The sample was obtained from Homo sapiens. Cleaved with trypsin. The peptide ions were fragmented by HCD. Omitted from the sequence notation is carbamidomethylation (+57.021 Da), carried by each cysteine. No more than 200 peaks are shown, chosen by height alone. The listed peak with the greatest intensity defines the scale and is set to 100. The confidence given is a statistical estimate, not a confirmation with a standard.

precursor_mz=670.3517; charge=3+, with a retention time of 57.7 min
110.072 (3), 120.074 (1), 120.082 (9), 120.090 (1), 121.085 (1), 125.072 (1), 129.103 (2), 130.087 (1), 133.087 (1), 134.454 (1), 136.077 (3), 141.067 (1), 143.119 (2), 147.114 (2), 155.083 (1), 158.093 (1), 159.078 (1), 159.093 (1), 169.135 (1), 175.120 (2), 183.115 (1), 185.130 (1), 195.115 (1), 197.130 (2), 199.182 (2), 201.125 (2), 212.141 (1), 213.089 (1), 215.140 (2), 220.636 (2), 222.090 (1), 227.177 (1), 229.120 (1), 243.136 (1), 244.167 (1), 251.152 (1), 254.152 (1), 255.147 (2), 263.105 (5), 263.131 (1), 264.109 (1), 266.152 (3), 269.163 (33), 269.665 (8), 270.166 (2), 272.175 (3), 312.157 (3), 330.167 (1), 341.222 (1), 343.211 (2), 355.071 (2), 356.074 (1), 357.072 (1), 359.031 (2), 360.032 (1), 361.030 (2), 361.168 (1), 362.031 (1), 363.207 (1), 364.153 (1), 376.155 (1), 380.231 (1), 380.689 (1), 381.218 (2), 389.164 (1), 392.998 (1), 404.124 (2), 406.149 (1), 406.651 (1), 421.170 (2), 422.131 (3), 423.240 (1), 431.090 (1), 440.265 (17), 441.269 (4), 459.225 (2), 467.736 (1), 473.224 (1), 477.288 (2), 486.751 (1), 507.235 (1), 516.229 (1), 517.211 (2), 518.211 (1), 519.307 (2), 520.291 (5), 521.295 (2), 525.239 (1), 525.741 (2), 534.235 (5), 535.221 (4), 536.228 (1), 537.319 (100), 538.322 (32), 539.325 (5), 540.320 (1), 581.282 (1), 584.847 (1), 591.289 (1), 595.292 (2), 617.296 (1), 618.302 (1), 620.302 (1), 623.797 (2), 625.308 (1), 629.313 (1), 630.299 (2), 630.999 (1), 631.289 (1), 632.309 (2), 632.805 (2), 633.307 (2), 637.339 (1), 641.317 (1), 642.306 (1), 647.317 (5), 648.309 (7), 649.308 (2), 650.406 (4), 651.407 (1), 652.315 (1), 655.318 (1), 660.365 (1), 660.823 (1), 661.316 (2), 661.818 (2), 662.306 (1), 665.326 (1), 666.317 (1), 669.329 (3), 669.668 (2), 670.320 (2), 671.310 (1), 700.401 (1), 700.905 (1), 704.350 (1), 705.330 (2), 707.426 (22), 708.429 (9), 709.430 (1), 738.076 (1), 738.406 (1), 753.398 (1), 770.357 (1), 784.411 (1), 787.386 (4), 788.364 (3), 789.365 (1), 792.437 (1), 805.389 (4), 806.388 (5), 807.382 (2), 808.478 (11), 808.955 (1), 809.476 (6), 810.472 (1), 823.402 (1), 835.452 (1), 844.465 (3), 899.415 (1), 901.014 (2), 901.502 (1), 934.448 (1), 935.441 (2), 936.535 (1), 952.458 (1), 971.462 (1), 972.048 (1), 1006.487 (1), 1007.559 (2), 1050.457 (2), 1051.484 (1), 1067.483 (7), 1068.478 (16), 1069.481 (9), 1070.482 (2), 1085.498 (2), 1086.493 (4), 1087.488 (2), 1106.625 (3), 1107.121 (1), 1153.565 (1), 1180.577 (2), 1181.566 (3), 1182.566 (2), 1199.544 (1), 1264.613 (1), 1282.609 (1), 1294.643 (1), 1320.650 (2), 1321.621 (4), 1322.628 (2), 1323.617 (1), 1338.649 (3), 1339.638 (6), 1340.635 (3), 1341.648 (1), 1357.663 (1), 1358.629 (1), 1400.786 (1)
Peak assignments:
175.120  y1 +R
272.175  y2 +P
343.211  y3 +A
440.265  y4 +P
220.636  y4 2+
537.319  y5 +P
269.163  y5 2+
650.406  y6 +I
707.426  y7 +G
808.478  y8 +T
158.093  y1-NH3
255.147  y2-NH3
423.240  y4-NH3
520.291  y5-NH3
595.292  b5-H2O
652.315  b6-H2O
141.067  int. TG-H2O
159.078  int. TG
195.115  int. PP
197.130  int. LT-H2O
199.182  int. LL-CO
201.125  int. DL-CO
215.140  int. LT
227.177  int. LL
229.120  int. DL
263.105  int. FD
266.152  int. PPA
312.157  int. DLT-H2O
330.167  int. DLT
341.222  int. NLL
363.207  int. PPAP
120.082  immonium F
121.085  immonium F isotope
264.109  int. FD isotope
269.665  y5 2+ isotope
270.166  y5 2+ 2nd isotope
441.269  y4 isotope
521.295  y5-NH3 isotope
538.322  y5 isotope
539.325  y5 2nd isotope
651.407  y6 isotope
708.429  y7 isotope
709.430  y7 2nd isotope
809.476  y8 isotope
810.472  y8 2nd isotope
Assignment: [Carbamyl]-DNNLLGRFDLTGIPPAPR
How sure: very likely, 90%
Molecular formula: C88H141N27O27
Calculated mass: 2008.0490 Da
Precursor error: -7.8 ppm
Intensity explained: 56%
Cleavages seen: 8 of 17
Protein: Heat shock 70 kDa protein 1-like (HSPA1L, P34931)
Position in protein: 454-471